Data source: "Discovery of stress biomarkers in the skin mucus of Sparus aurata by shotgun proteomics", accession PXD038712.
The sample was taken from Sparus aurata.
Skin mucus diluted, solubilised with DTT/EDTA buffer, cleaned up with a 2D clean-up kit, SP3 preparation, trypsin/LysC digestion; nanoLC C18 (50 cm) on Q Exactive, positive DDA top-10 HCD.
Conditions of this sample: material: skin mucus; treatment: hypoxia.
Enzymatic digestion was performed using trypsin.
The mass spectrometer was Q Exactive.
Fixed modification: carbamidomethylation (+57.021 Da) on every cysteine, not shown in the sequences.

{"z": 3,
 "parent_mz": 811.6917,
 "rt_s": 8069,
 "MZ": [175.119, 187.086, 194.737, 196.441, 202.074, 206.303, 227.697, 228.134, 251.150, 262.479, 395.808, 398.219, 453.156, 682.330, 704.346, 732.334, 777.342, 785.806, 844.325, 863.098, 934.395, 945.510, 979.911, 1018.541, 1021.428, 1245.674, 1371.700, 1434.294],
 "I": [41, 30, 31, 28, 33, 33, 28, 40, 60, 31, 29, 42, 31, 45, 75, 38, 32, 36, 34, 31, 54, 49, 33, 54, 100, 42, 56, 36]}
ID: NPWGQVEWTGAWSDDSQQWR
Reliability: 90%
Next best: none found
Mods: none | Elemental formula: C109H145N31O34 | Calculated mass: 2432.0570 Da | Explained intensity: 27% | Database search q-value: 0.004 | Protein: Calpain-2 catalytic subunit (CAPN2, A0A671TFU1) | Species: Sparus aurata | Stretches of unproven order: N1-V6, E7-W12, S16-W19
Ion assignments:
175.119: y1
704.346: y5
934.395: y7
1021.428: y8
682.330: b6